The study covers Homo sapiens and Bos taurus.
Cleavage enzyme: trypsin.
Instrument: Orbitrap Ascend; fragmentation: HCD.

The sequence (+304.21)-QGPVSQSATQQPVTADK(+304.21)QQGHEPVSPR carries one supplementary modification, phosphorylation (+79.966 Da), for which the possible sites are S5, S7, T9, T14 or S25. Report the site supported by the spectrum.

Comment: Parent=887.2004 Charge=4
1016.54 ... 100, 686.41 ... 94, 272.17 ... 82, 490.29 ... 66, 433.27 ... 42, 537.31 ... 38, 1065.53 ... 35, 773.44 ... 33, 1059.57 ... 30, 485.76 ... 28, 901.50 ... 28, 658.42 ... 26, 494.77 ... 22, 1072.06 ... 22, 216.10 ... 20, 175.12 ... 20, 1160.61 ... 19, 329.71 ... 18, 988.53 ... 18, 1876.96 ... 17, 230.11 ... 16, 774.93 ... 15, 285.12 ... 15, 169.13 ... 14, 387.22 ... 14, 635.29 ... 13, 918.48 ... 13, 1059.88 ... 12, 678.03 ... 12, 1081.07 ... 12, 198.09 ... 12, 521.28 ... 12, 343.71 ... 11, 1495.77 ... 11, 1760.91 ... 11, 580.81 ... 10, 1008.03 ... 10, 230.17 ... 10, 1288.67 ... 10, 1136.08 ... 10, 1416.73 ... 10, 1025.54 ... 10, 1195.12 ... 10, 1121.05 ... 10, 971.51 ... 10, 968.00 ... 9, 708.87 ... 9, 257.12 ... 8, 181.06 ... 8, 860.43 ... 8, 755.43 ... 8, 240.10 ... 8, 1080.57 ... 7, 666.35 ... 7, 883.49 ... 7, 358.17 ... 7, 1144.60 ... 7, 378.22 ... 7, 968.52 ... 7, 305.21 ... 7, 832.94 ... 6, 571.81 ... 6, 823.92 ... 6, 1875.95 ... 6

S25 accounts for y5 at 635.29 and y11^2+ at 823.92, which T14 cannot do. It is S25, and not T9, that fits y5 at 635.29, y16^2+ at 1065.53 and b9 at 1160.61. The ions b8 at 1059.57, y16^2+ at 1065.53 and b9 at 1160.61 fit S25 and not S7. With the modification at S25, the peptide reads (+304.21)-QGPVSQSATQQPVTADK(+304.21)QQGHEPVS(+79.97)PR.

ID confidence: firm, 99%
Annotation: 175.12: y1, 198.09: int SQ-H2O, 216.10: int SQ, 230.11: int TQ, 257.12: int QQ, 272.17: y2, 305.21: tag ion, 358.17: int TQQ, 433.27: b1, 490.29: b2, 537.31: y5-H3PO4, 635.29: y5, 658.42: a4, 666.35: y6-H3PO4, 686.41: b4, 755.43: b5-H2O, 773.44: b5, 774.93: y11-H3PO4^2+, 823.92: y11^2+, 860.43: y8-H3PO4, 883.49: b6-H2O, 901.50: b6, 918.48: y14-H3PO4^2+, 971.51: b7-NH3, 988.53: b7, 1016.54: y16-H3PO4^2+, 1059.57: b8, 1065.53: y16^2+, 1080.57: y17-H3PO4^2+, 1081.07: y17-H3PO4^2+ M+1, 1121.05: y17-NH3^2+, 1144.60: y18-H3PO4^2+, 1160.61: b9, 1195.12: y19-H3PO4^2+, 1288.67: b10, 1416.73: b11, 1495.77: b12-H2O